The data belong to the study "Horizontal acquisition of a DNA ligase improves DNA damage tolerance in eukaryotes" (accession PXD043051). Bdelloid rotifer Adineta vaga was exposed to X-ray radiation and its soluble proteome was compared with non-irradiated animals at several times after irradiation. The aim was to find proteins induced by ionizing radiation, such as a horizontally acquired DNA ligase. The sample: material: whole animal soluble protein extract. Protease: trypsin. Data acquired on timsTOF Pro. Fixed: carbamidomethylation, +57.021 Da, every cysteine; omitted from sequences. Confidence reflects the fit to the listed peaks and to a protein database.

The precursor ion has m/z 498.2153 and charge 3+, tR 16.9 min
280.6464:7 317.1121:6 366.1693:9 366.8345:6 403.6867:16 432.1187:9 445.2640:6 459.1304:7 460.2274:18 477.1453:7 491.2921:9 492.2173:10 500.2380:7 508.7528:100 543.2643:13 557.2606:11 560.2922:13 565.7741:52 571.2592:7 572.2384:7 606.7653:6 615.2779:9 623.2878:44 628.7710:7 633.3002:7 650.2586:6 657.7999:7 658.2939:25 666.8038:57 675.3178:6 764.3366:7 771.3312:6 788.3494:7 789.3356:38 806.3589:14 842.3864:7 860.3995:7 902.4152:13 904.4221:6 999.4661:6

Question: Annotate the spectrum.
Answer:
508.75	y8++
666.80	y11++
565.77	y9++
623.29	y10++
789.34	y6-NH3
658.29	y5-NH3
460.23	y7++
403.69	y6++
806.36	y6
560.29	y4
543.26	y4-NH3
902.42	y7-NH3
557.26	y9-NH3++
492.22	precursor-H2O+++
657.80	y11-H2O++
477.15	b4
572.24	int(PIMDD)
500.24	y8-NH3++
459.13	b4-H2O
280.65	y4++
788.35	y6-H2O
999.47	y8-NH3
445.26	y3
317.11	int(SDN)
675.32	y5

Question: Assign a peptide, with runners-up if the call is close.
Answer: CSDNPIMDDNRR (0.99)

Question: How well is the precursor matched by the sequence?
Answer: Taking 498.2138 as the calculated m/z, the error equals +3.1 ppm.

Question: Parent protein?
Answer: Alpha-mannosidase (EDS130_LOCUS1215, A0A813N6Y9, Adineta ricciae), residues 265 to 276; it is shared, with other genes numbering 1.

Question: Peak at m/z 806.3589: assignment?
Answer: Assignment for m/z 806.3589: y6, i.e. the last 6 residues (MDDNRR), charge 1+.